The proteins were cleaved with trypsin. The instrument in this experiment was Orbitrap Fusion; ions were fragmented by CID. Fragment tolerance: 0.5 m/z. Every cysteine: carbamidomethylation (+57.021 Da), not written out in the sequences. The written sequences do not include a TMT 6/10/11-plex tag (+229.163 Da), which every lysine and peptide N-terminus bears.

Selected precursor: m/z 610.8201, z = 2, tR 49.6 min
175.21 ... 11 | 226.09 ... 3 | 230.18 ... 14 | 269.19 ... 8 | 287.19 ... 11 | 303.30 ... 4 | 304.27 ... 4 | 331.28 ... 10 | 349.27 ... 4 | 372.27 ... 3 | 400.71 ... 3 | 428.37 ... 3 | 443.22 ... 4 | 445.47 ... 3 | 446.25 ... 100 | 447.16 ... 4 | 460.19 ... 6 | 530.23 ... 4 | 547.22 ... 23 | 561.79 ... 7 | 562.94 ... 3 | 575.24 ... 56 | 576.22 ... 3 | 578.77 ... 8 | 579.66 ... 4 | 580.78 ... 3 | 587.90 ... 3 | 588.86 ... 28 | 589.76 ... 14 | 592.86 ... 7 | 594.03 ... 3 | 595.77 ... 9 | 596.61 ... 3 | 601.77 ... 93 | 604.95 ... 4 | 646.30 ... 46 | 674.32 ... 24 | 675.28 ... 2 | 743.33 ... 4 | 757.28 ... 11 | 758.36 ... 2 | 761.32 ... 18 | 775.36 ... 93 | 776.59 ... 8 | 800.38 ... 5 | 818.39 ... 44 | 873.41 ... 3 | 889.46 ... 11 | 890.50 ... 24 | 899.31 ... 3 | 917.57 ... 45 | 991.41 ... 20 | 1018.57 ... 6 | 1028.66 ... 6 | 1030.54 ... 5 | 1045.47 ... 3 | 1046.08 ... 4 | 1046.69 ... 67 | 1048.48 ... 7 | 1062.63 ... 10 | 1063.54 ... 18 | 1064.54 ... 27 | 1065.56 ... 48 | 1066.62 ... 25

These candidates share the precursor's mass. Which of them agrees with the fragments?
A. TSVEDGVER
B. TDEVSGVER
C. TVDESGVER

B. Matches (b and y ions) = 13 for A, 17 for B and 13 for C.

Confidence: 99%
Annotated peaks:
  175.21 y1
  287.19 y2-NH3
  303.30 a1
  304.27 y2
  331.28 b1
  443.22 y4-NH3
  446.25 b2
  447.16 b2 13C
  460.19 y4
  530.23 y5-NH3
  547.22 y5 or a3
  575.24 b3
  576.22 b3 13C
  601.77 prec-H2O^2
  646.30 y6
  674.32 b4
  675.28 b4 13C
  743.33 b5-H2O
  757.28 y7-H2O
  761.32 b5
  775.36 y7
  800.38 b6-H2O
  818.39 b6
  873.41 y8-NH3
  889.46 a7
  890.50 y8
  917.57 b7
  1018.57 a8
  1046.69 b8